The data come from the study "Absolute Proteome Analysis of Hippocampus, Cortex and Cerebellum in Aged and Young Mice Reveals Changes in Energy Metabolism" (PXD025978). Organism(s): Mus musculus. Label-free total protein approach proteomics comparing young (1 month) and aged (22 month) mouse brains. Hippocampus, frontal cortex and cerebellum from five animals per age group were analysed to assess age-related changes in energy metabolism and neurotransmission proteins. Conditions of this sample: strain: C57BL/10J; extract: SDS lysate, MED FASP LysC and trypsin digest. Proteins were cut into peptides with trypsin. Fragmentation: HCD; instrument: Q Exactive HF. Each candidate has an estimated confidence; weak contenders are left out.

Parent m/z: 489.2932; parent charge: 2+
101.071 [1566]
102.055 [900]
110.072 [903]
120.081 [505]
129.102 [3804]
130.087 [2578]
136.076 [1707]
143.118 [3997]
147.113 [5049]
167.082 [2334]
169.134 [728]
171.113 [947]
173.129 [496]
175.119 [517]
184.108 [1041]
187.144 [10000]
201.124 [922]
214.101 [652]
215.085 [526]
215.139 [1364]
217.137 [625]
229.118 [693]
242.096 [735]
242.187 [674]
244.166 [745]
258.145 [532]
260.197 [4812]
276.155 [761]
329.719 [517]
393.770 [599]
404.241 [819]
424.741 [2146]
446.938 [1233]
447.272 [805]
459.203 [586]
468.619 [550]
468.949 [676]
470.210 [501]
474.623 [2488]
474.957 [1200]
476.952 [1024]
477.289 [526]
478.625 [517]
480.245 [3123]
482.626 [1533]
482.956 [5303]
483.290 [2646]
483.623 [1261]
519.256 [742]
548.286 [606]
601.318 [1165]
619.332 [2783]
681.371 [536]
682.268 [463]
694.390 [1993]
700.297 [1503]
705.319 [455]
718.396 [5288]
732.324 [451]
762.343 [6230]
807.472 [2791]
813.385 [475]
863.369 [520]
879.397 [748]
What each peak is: 147.113 y1 +K | 260.197 y2 +L | 694.390 y5 +YRD | 807.472 y6 +I | 404.241 y6²⁺ | 171.113 b2 +GI | 718.396 b6 | 129.102 y1-H2O | 130.087 y1-NH3 | 242.187 y2-H2O | 143.118 a2 | 548.286 int IYRD | 136.076 immonium Y
Call: GIIYRDLK
Estimated probability: 45%
Not ruled out: GIIYRDIK [45%]
The I/L forms fit the peaks equally well.